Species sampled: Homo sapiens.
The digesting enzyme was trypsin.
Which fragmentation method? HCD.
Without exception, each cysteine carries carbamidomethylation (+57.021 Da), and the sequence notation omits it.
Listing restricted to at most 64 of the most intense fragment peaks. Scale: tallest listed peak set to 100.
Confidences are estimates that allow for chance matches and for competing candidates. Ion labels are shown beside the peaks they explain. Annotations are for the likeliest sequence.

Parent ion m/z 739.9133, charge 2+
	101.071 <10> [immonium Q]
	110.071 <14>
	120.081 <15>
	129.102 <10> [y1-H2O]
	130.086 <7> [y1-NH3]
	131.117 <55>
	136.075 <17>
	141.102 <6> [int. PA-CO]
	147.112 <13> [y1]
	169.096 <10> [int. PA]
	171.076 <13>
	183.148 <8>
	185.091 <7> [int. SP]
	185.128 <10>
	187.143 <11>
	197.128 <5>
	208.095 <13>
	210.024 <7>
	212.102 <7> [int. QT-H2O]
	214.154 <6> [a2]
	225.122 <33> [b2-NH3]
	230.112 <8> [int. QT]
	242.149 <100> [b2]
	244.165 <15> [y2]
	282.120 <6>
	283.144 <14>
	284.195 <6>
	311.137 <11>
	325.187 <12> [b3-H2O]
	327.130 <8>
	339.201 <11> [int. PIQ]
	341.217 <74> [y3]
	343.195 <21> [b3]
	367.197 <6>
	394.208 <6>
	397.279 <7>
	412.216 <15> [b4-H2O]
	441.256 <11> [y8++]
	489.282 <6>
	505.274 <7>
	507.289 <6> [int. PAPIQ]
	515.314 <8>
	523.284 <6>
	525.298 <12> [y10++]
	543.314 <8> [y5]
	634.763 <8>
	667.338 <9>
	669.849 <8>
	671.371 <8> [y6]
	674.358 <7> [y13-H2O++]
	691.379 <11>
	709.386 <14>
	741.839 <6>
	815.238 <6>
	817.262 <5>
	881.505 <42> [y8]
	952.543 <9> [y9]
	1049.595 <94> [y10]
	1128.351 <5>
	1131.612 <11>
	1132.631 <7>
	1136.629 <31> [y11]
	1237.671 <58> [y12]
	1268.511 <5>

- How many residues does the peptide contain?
  Length: 14 residues.

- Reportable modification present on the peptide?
  Modifications to report: none.

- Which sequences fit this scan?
  LQTSPAPIQTTPPK
Reliability: confident